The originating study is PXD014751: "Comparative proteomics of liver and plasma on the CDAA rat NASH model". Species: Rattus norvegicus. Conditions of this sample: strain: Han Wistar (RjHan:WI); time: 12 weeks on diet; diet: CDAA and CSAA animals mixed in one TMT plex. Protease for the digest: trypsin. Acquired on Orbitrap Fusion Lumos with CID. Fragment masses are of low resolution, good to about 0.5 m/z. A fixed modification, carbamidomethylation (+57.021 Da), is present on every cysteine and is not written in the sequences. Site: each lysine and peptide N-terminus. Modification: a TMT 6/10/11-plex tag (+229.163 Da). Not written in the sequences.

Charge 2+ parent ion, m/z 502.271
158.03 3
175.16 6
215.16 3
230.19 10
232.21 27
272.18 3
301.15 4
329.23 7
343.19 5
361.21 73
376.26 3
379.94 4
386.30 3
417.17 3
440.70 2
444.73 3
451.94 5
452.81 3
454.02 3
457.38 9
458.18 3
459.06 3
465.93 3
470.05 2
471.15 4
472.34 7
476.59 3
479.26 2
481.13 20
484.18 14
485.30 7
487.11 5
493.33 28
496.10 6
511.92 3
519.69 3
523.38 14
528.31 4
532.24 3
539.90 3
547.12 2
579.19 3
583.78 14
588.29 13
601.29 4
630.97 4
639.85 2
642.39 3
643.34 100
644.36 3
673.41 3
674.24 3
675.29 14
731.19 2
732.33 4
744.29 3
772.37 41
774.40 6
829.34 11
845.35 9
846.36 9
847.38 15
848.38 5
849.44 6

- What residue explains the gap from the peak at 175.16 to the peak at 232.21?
  The spacing of 57.05 matches glycine (G), whose residue mass is 57.02.

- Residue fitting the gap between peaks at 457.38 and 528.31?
  Delta = 70.93; match: alanine (A) (residue mass 71.04).

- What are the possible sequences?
  VGAADEGR
ID confidence: firm, 99%

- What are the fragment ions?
  y1 at 175.16, y2-NH3 at 215.16, y2 at 232.21, b1 at 329.23, y3-H2O at 343.19, y3 at 361.21, b2 at 386.30, b3 at 457.38, p-H2O²⁺ at 493.33, b4 at 528.31, y6-NH3 at 601.29, b5 at 643.34, b5 M+1 at 644.36, y7 at 675.29, b6 at 772.37, b7 at 829.34